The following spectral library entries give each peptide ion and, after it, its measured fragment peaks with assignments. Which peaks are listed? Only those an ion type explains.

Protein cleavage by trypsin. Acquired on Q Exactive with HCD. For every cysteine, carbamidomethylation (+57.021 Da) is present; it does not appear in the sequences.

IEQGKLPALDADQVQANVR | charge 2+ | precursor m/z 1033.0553
m/z=175.12, i=12, id=y1
m/z=243.13, i=3, id=b2
m/z=314.18, i=8, id=int. QGK
m/z=371.19, i=7, id=b3
m/z=427.27, i=3, id=int. QGKL
m/z=428.21, i=6, id=b4
m/z=556.31, i=18, id=b5
m/z=587.33, i=4, id=y5
m/z=641.40, i=4, id=a6
m/z=651.38, i=15, id=b6-18
m/z=669.39, i=60, id=b6
m/z=814.45, i=11, id=y7
m/z=847.96, i=5, id=y16^2+
m/z=903.48, i=7, id=y17-17^2+
m/z=911.99, i=6, id=y17^2+
m/z=929.48, i=3, id=y8
m/z=950.57, i=3, id=b9
m/z=1000.52, i=12, id=y9
m/z=1024.55, i=9, id=prec-17^2+
m/z=1065.60, i=4, id=b10
m/z=1115.55, i=8, id=y10
m/z=1228.63, i=5, id=y11
m/z=1251.66, i=4, id=b12
m/z=1299.65, i=3, id=y12
m/z=1396.72, i=100, id=y13
m/z=1509.80, i=23, id=y14
Confidence in the match: secure, 99%

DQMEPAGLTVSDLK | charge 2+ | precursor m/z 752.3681
m/z=129.10, i=14, id=y1-18
m/z=147.11, i=14, id=y1
m/z=216.10, i=8, id=a2
m/z=226.08, i=7, id=b2-18
m/z=227.07, i=11, id=b2-17
m/z=244.09, i=94, id=b2
m/z=375.13, i=27, id=b3
m/z=462.26, i=10, id=y4
m/z=500.79, i=11, id=y10^2+
m/z=504.17, i=10, id=b4
m/z=561.33, i=6, id=y5
m/z=662.38, i=9, id=y6
m/z=743.36, i=11, id=prec-18^2+
m/z=832.48, i=8, id=y8
m/z=1000.57, i=100, id=y10
m/z=1129.62, i=13, id=y11
m/z=1260.65, i=14, id=y12
Confidence in the match: secure, 99%

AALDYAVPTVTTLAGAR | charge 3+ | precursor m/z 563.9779
m/z=136.08, i=30, id=Imm-Y
m/z=143.08, i=32, id=b2
m/z=143.12, i=19, id=int. AV-28
m/z=157.13, i=24, id=int. AL-28
m/z=171.11, i=20, id=int. AV
m/z=175.12, i=30, id=y1
m/z=181.10, i=18, id=int. PT-18
m/z=185.13, i=19, id=int. AL
m/z=199.11, i=22, id=int. PT
m/z=201.12, i=26, id=int. TV
m/z=229.12, i=19, id=int. LD
m/z=235.11, i=20, id=int. YA
m/z=256.17, i=16, id=b3
m/z=279.10, i=17, id=int. DY
m/z=286.18, i=12, id=int. TLA
m/z=300.16, i=11, id=int. ALD
m/z=303.18, i=49, id=y3
m/z=350.13, i=42, id=int. DYA
m/z=371.19, i=15, id=b4
m/z=374.21, i=87, id=y4
m/z=449.20, i=11, id=int. DYAV
m/z=463.22, i=13, id=int. ALDY
m/z=484.78, i=15, id=y10-18^2+
m/z=487.30, i=62, id=y5
m/z=493.78, i=30, id=y10^2+
m/z=534.25, i=12, id=b5
m/z=588.35, i=52, id=y6
m/z=605.29, i=29, id=b6
m/z=689.39, i=100, id=y7
m/z=704.36, i=35, id=b7
m/z=788.46, i=34, id=y8
m/z=889.51, i=19, id=y9
m/z=968.55, i=32, id=y10-18
m/z=986.56, i=55, id=y10
Confidence in the match: secure, 99%

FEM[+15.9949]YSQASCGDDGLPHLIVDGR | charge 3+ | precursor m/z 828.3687
m/z=232.14, i=62, id=y2
m/z=249.12, i=22, id=a2
m/z=277.12, i=23, id=b2
m/z=283.11, i=16, id=int. M[+15.9949]Y-28
m/z=311.11, i=14, id=int. M[+15.9949]Y
m/z=347.17, i=14, id=y3
m/z=360.15, i=8, id=b3-64
m/z=424.15, i=50, id=b3
m/z=446.23, i=23, id=y4
m/z=453.76, i=35, id=y8^2+
m/z=538.81, i=11, id=y10^2+
m/z=559.22, i=11, id=a4
m/z=559.32, i=28, id=y5
m/z=587.22, i=9, id=b4
m/z=596.33, i=18, id=y11^2+
m/z=672.40, i=22, id=y6
m/z=674.25, i=9, id=b5
m/z=675.38, i=11, id=int. PHLIVD
m/z=762.37, i=20, id=y14^2+
m/z=805.88, i=52, id=y15^2+
m/z=809.46, i=8, id=y7
m/z=841.40, i=41, id=y16^2+
m/z=873.34, i=9, id=b7
m/z=896.92, i=20, id=y17-17^2+
m/z=905.43, i=15, id=y17^2+
m/z=906.52, i=100, id=y8
m/z=948.95, i=44, id=y18^2+
m/z=1030.48, i=26, id=y19^2+
m/z=1076.62, i=14, id=y10
m/z=1104.00, i=9, id=y20^2+
m/z=1363.70, i=8, id=y13
Confidence in the match: secure, 99%

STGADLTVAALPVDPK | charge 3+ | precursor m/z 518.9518
m/z=129.10, i=19, id=y1-18
m/z=147.11, i=15, id=y1
m/z=161.09, i=13, id=a2
m/z=189.09, i=12, id=b2
m/z=226.15, i=12, id=y2-18
m/z=244.17, i=100, id=y2
m/z=312.15, i=58, id=int. PVD
m/z=359.20, i=9, id=y3
m/z=425.24, i=11, id=int. LPVD
m/z=555.31, i=99, id=y5
m/z=628.29, i=18, id=b7-18
m/z=668.40, i=17, id=y6
m/z=727.36, i=8, id=b8-18
m/z=739.43, i=23, id=y7
m/z=810.48, i=23, id=y8
m/z=816.41, i=8, id=b9
Confidence in the match: secure, 99%